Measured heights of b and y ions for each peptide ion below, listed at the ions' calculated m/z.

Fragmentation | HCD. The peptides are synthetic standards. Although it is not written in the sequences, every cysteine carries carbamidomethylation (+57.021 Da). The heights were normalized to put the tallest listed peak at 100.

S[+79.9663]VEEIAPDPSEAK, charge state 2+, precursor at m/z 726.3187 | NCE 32
mz:1185.563; h:7; assignment:y11
mz:1056.521; h:20; assignment:y10
mz:927.478; h:32; assignment:y9
mz:814.394; h:96; assignment:y8
mz:743.357; h:89; assignment:y7
mz:646.304; h:6; assignment:y6
mz:638.243; h:2; assignment:b5
mz:593.285; h:2; assignment:y11++
mz:531.277; h:100; assignment:y5
mz:525.159; h:15; assignment:b4
mz:434.225; h:3; assignment:y4
mz:407.701; h:2; assignment:y8++
mz:396.117; h:15; assignment:b3
mz:372.182; h:10; assignment:y7++
mz:347.193; h:2; assignment:y3
mz:267.074; h:9; assignment:b2
mz:218.150; h:6; assignment:y2
mz:147.113; h:3; assignment:y1

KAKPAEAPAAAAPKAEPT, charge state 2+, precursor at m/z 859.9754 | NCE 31
mz:1590.849; h:3; assignment:y17
mz:1502.833; h:12; assignment:b16
mz:1391.717; h:27; assignment:y15
mz:1302.753; h:3; assignment:b14
mz:1094.584; h:8; assignment:y12
mz:1077.605; h:55; assignment:b12
mz:1023.547; h:25; assignment:y11
mz:1006.568; h:12; assignment:b11
mz:935.531; h:9; assignment:b10
mz:864.494; h:3; assignment:b9
mz:855.457; h:3; assignment:y9
mz:800.446; h:7; assignment:b17++
mz:784.420; h:3; assignment:y8
mz:760.409; h:14; assignment:y16++
mz:751.920; h:100; assignment:b16++
mz:713.383; h:9; assignment:y7
mz:696.404; h:26; assignment:b7
mz:687.399; h:24; assignment:b15++
mz:651.880; h:8; assignment:b14++
mz:642.346; h:39; assignment:y6
mz:625.367; h:11; assignment:b6
mz:539.306; h:6; assignment:b12++
mz:503.788; h:4; assignment:b11++
mz:496.324; h:6; assignment:b5
mz:346.161; h:3; assignment:y3
mz:328.234; h:44; assignment:b3
mz:217.118; h:55; assignment:y2
mz:200.139; h:22; assignment:b2
mz:120.066; h:5; assignment:y1

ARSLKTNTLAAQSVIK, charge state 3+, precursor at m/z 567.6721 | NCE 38
mz:1127.653; h:8; assignment:b11
mz:1056.616; h:6; assignment:b10
mz:985.579; h:5; assignment:b9
mz:930.562; h:8; assignment:y9
mz:872.495; h:8; assignment:b8
mz:829.514; h:31; assignment:y8
mz:771.447; h:23; assignment:b7
mz:716.430; h:100; assignment:y7
mz:671.875; h:9; assignment:b13++
mz:657.404; h:15; assignment:b6
mz:645.393; h:47; assignment:y6
mz:628.359; h:13; assignment:b12++
mz:574.356; h:18; assignment:y5
mz:564.330; h:18; assignment:b11++
mz:556.357; h:66; assignment:b5
mz:528.812; h:15; assignment:b10++
mz:493.293; h:12; assignment:b9++
mz:446.297; h:42; assignment:y4
mz:436.751; h:14; assignment:b8++
mz:428.262; h:76; assignment:b4
mz:386.227; h:14; assignment:b7++
mz:359.265; h:14; assignment:y3
mz:329.206; h:16; assignment:b6++
mz:315.178; h:23; assignment:b3
mz:260.197; h:61; assignment:y2
mz:228.146; h:16; assignment:b2
mz:147.113; h:90; assignment:y1